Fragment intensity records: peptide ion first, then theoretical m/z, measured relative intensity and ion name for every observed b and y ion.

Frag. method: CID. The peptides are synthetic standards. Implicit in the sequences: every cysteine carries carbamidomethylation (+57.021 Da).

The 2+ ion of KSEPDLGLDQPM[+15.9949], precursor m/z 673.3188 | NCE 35
mz=1130.503; i=1.0; ion=y10
mz=1083.532; i=100.0; ion=b10
mz=1001.461; i=20.0; ion=y9
mz=955.473; i=16.0; ion=b9
mz=840.446; i=23.0; ion=b8
mz=789.381; i=8.0; ion=y7
mz=727.362; i=7.0; ion=b7
mz=619.276; i=7.0; ion=y5
mz=590.796; i=9.0; ion=b11(2+)
mz=557.257; i=10.0; ion=b5
mz=542.269; i=5.0; ion=b10(2+)
mz=506.192; i=7.0; ion=y4
mz=442.230; i=1.0; ion=b4
mz=391.165; i=3.0; ion=y3
mz=345.177; i=7.0; ion=b3
mz=263.106; i=54.0; ion=y2

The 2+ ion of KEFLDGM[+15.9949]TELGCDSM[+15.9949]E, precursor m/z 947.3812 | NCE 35
mz=1636.618; i=5.0; ion=y14
mz=1599.667; i=10.0; ion=b14
mz=1512.635; i=15.0; ion=b13
mz=1489.549; i=6.0; ion=y13
mz=1397.608; i=20.0; ion=b12
mz=1376.465; i=14.0; ion=y12
mz=1261.438; i=27.0; ion=y11
mz=1237.577; i=16.0; ion=b11
mz=1204.417; i=2.0; ion=y10
mz=1180.555; i=100.0; ion=b10
mz=1067.471; i=63.0; ion=b9
mz=1057.381; i=21.0; ion=y9
mz=956.334; i=4.0; ion=y8
mz=938.429; i=23.0; ion=b8
mz=873.855; i=31.0; ion=b15(2+)
mz=837.381; i=22.0; ion=b7
mz=827.291; i=60.0; ion=y7
mz=800.337; i=14.0; ion=b14(2+)
mz=756.821; i=3.0; ion=b13(2+)
mz=714.207; i=63.0; ion=y6
mz=699.307; i=1.0; ion=b12(2+)
mz=690.346; i=4.0; ion=b6
mz=657.185; i=8.0; ion=y5
mz=633.324; i=26.0; ion=b5
mz=518.297; i=10.0; ion=b4
mz=497.155; i=7.0; ion=y4
mz=469.718; i=1.0; ion=b8(2+)
mz=405.213; i=4.0; ion=b3
mz=382.128; i=8.0; ion=y3
mz=295.096; i=5.0; ion=y2

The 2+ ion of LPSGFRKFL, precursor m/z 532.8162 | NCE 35
mz=951.541; i=3.0; ion=y8
mz=854.488; i=13.0; ion=y7
mz=786.462; i=5.0; ion=b7
mz=767.456; i=6.0; ion=y6
mz=476.274; i=100.0; ion=y8(2+)
mz=467.269; i=27.0; ion=b8(2+)
mz=427.748; i=13.0; ion=y7(2+)
mz=393.735; i=1.0; ion=b7(2+)
mz=279.170; i=3.0; ion=y2
mz=211.144; i=2.0; ion=b2

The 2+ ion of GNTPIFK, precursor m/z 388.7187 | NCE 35
mz=605.366; i=100.0; ion=y5
mz=504.318; i=66.7; ion=y4
mz=294.181; i=33.3; ion=y2
mz=273.119; i=33.3; ion=b3
mz=172.072; i=33.3; ion=b2

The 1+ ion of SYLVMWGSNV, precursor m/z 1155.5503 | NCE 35
mz=1038.471; i=82.5; ion=b9
mz=924.428; i=69.8; ion=b8
mz=905.455; i=25.4; ion=y8
mz=837.396; i=49.2; ion=b7
mz=792.371; i=20.6; ion=y7
mz=780.375; i=100.0; ion=b6
mz=693.302; i=88.9; ion=y6
mz=594.296; i=25.4; ion=b5
mz=562.262; i=79.3; ion=y5
mz=463.255; i=6.3; ion=b4
mz=376.183; i=3.2; ion=y4
mz=364.187; i=4.8; ion=b3

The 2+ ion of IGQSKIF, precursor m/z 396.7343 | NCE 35
mz=679.377; i=81.0; ion=y6
mz=627.382; i=100.0; ion=b6
mz=622.356; i=54.0; ion=y5
mz=514.298; i=20.0; ion=b5
mz=494.297; i=62.0; ion=y4
mz=407.265; i=7.0; ion=y3
mz=386.203; i=9.0; ion=b4
mz=340.192; i=4.0; ion=y6(2+)
mz=314.195; i=6.0; ion=b6(2+)
mz=311.682; i=70.0; ion=y5(2+)
mz=299.171; i=21.0; ion=b3
mz=279.170; i=12.0; ion=y2
mz=257.653; i=1.0; ion=b5(2+)
mz=171.113; i=31.0; ion=b2
mz=166.086; i=62.0; ion=y1

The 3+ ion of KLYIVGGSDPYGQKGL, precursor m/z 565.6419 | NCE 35
mz=933.504; i=37.0; ion=b9
mz=877.441; i=2.0; ion=y8
mz=818.477; i=4.0; ion=b8
mz=783.912; i=6.0; ion=y15(2+)
mz=782.412; i=31.0; ion=b15(2+)
mz=762.414; i=28.0; ion=y7
mz=753.901; i=20.0; ion=b14(2+)
mz=731.445; i=2.0; ion=b7
mz=727.370; i=2.0; ion=y14(2+)
mz=689.854; i=11.0; ion=b13(2+)
mz=674.424; i=3.0; ion=b6
mz=665.362; i=10.0; ion=y6
mz=645.838; i=4.0; ion=y13(2+)
mz=625.824; i=3.0; ion=b12(2+)
mz=617.402; i=16.0; ion=b5
mz=597.314; i=12.0; ion=b11(2+)
mz=589.296; i=8.0; ion=y12(2+)
mz=539.762; i=16.0; ion=y11(2+)
mz=518.334; i=9.0; ion=b4
mz=515.782; i=8.0; ion=b10(2+)
mz=511.251; i=4.0; ion=y10(2+)
mz=502.298; i=28.0; ion=y5
mz=482.740; i=3.0; ion=y9(2+)
mz=467.256; i=25.0; ion=b9(2+)
mz=445.277; i=2.0; ion=y4
mz=439.224; i=5.0; ion=y8(2+)
mz=409.742; i=2.0; ion=b8(2+)
mz=405.250; i=3.0; ion=b3
mz=381.711; i=100.0; ion=y7(2+)
mz=366.226; i=1.0; ion=b7(2+)
mz=337.715; i=2.0; ion=b6(2+)
mz=317.218; i=11.0; ion=y3
mz=242.186; i=1.0; ion=b2
mz=189.123; i=3.0; ion=y2

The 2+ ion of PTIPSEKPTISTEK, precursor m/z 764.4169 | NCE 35
mz=1381.721; i=3.0; ion=b13
mz=1329.726; i=2.0; ion=y12
mz=1252.678; i=2.0; ion=b12
mz=1216.642; i=100.0; ion=y11
mz=1151.631; i=2.0; ion=b11
mz=1119.589; i=6.0; ion=y10
mz=1064.599; i=5.0; ion=b10
mz=1032.557; i=5.0; ion=y9
mz=951.515; i=1.0; ion=b9
mz=903.515; i=16.0; ion=y8
mz=775.420; i=20.0; ion=y7
mz=753.414; i=6.0; ion=b7
mz=715.891; i=6.0; ion=y13(2+)
mz=691.364; i=15.0; ion=b13(2+)
mz=678.367; i=2.0; ion=y6
mz=665.367; i=36.0; ion=y12(2+)
mz=626.843; i=2.0; ion=b12(2+)
mz=625.319; i=7.0; ion=b6
mz=608.825; i=76.0; ion=y11(2+)
mz=577.319; i=2.0; ion=y5
mz=560.298; i=4.0; ion=y10(2+)
mz=464.235; i=6.0; ion=y4
mz=377.203; i=2.0; ion=y3
mz=312.192; i=5.0; ion=b3
mz=276.155; i=1.0; ion=y2

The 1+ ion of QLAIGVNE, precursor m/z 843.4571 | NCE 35
mz=715.398; i=9.4; ion=y7
mz=696.404; i=38.8; ion=b7
mz=602.314; i=70.6; ion=y6
mz=582.361; i=95.3; ion=b6
mz=531.277; i=100.0; ion=y5
mz=483.293; i=11.8; ion=b5
mz=426.271; i=36.5; ion=b4
mz=418.193; i=18.8; ion=y4
mz=361.172; i=7.1; ion=y3
mz=313.187; i=21.2; ion=b3
mz=262.103; i=10.6; ion=y2
mz=242.150; i=4.7; ion=b2

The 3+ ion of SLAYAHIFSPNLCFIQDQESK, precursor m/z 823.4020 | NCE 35
mz=1621.783; i=2.0; ion=b14
mz=1478.694; i=1.0; ion=y12
mz=1474.715; i=8.0; ion=b13
mz=1381.642; i=2.0; ion=y11
mz=1314.684; i=18.0; ion=b12
mz=1267.599; i=6.0; ion=y10
mz=1201.600; i=21.0; ion=b11
mz=1161.547; i=28.0; ion=b20(2+)
mz=1154.515; i=59.0; ion=y9
mz=1118.031; i=50.0; ion=b19(2+)
mz=1099.023; i=13.0; ion=y18(2+)
mz=1087.557; i=6.0; ion=b10
mz=1053.509; i=28.0; ion=b18(2+)
mz=1017.491; i=4.0; ion=y17(2+)
mz=994.484; i=93.0; ion=y8
mz=990.504; i=85.0; ion=b9
mz=989.480; i=25.0; ion=b17(2+)
mz=981.973; i=5.0; ion=y16(2+)
mz=931.967; i=57.0; ion=b16(2+)
mz=913.443; i=3.0; ion=y15(2+)
mz=903.472; i=49.0; ion=b8
mz=867.937; i=86.0; ion=b15(2+)
mz=856.901; i=7.0; ion=y14(2+)
mz=847.416; i=73.0; ion=y7
mz=811.395; i=73.0; ion=b14(2+)
mz=783.367; i=60.0; ion=y13(2+)
mz=756.404; i=16.0; ion=b7
mz=739.851; i=81.0; ion=y12(2+)
mz=737.861; i=83.0; ion=b13(2+)
mz=734.332; i=100.0; ion=y6
mz=691.324; i=6.0; ion=y11(2+)
mz=657.846; i=65.0; ion=b12(2+)
mz=643.320; i=6.0; ion=b6
mz=634.303; i=23.0; ion=y10(2+)
mz=606.273; i=67.0; ion=y5
mz=601.304; i=19.0; ion=b11(2+)
mz=577.761; i=19.0; ion=y9(2+)
mz=544.282; i=8.0; ion=b10(2+)
mz=506.261; i=3.0; ion=b5
mz=497.746; i=11.0; ion=y8(2+)
mz=491.246; i=13.0; ion=y4
mz=424.211; i=3.0; ion=y7(2+)
mz=363.187; i=8.0; ion=y3
mz=272.160; i=2.0; ion=b3
mz=234.145; i=2.0; ion=y2

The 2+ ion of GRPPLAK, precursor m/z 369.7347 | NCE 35
mz=592.357; i=100.0; ion=b6
mz=525.340; i=28.0; ion=y5
mz=521.319; i=35.0; ion=b5
mz=428.287; i=6.0; ion=y4
mz=408.235; i=2.0; ion=b4
mz=341.224; i=8.0; ion=y6(2+)
mz=331.234; i=6.0; ion=y3
mz=311.183; i=8.0; ion=b3
mz=296.682; i=13.0; ion=b6(2+)
mz=263.173; i=2.0; ion=y5(2+)
mz=261.163; i=2.0; ion=b5(2+)
mz=218.150; i=33.0; ion=y2
mz=214.130; i=12.0; ion=b2
mz=147.113; i=43.0; ion=y1